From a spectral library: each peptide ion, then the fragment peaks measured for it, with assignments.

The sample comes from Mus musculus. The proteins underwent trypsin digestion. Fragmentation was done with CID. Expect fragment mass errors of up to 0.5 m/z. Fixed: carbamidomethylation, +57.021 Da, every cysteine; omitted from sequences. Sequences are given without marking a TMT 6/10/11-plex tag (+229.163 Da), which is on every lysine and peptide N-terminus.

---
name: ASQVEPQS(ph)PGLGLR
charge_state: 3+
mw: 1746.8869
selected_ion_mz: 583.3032
data:
  308.28: 3.4
  345.15: 3.2  # y3
  351.09: 3.0
  372.94: 8.1
  376.21: 9.9
  393.81: 2.0
  453.81: 11.9  # y9-98^2 or y8^2
  467.98: 1.6
  475.25: 3.4
  485.25: 5.2  # b7^2
  489.29: 1.7
  502.81: 100.0  # y9^2
  504.10: 3.1
  509.27: 3.2
  510.51: 1.6
  511.56: 1.6
  516.22: 10.3  # b3
  518.22: 2.7  # y10-98^2
  519.44: 3.8
  523.23: 3.3
  531.05: 2.0
  534.38: 7.0
  538.59: 1.9
  539.38: 3.6
  544.72: 2.9
  555.76: 1.7
  557.01: 1.9
  558.77: 22.3
  559.80: 2.3
  561.82: 1.5
  563.45: 2.2
  565.09: 6.4
  566.15: 2.5
  567.31: 10.2  # y10^2
  569.17: 2.1
  571.21: 3.2
  573.34: 1.6
  574.42: 10.6
  577.24: 1.6
  598.35: 1.5
  608.25: 1.6
  612.18: 3.6  # y6
  613.39: 2.7
  615.16: 11.8  # b4
  616.20: 3.2  # b4+i
  619.73: 3.0
  635.29: 1.8
  645.07: 1.9
  652.50: 2.4
  683.69: 1.5
  686.63: 2.9
  702.51: 3.5
  730.60: 2.1
  732.29: 1.7
  744.21: 52.3  # b5
  745.29: 9.1  # b5+i
  760.01: 6.1
  766.66: 3.9
  779.09: 1.5
  780.14: 1.9
  787.43: 3.2  # b13^2
  797.38: 3.4
  1004.33: 12.6  # y9
  1005.24: 5.5  # y9+i
Confidence: 99%

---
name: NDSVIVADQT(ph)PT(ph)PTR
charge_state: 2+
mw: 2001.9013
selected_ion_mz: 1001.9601
data:
  373.12: 9.9  # y3
  459.10: 7.5  # b2
  520.33: 2.6
  553.19: 19.1  # y5-98
  554.12: 3.1  # y4
  635.08: 2.3
  645.24: 3.0  # b4
  651.15: 12.0  # y5
  652.18: 2.6  # y5+i
  758.34: 6.7  # b5
  764.05: 3.2
  844.12: 4.7
  845.49: 3.0
  857.26: 10.7  # b6
  859.16: 2.3
  862.06: 2.7
  881.81: 2.5
  885.83: 2.8
  895.01: 13.0
  903.93: 100.0
  912.82: 9.7
  918.16: 2.2
  921.95: 4.4
  928.30: 7.5  # b7
  929.42: 2.7  # b7+i
  930.53: 2.4
  931.51: 3.8
  934.96: 11.8
  943.53: 15.3
  944.22: 27.9
  959.80: 2.2
  960.85: 5.2
  962.18: 6.6
  963.53: 7.1
  966.07: 4.0
  969.41: 16.1
  971.08: 4.4
  972.65: 6.7
  975.42: 4.4
  976.55: 2.6
  977.39: 5.9  # y8-98
  978.30: 4.4  # y8-98+i
  979.72: 4.5
  980.72: 2.8
  983.94: 13.4
  985.13: 4.3
  990.23: 3.9
  992.94: 20.2  # precursor-18^2
  1043.52: 22.0  # b8
  1048.04: 2.8
  1111.42: 7.3
  1112.29: 2.5
  1146.27: 3.3  # y9
  1171.44: 4.9  # b9
  1237.39: 3.1
  1254.53: 27.8  # b10-98
  1255.42: 10.9  # b10-98+i
  1348.40: 3.6
  1434.72: 4.2
  1446.62: 5.8  # y13-98
  1532.72: 7.1  # b12-98
  1533.70: 3.0  # b12-98+i
  1544.58: 2.8  # y13
  1810.62: 2.3  # b14-18
Confidence: 95%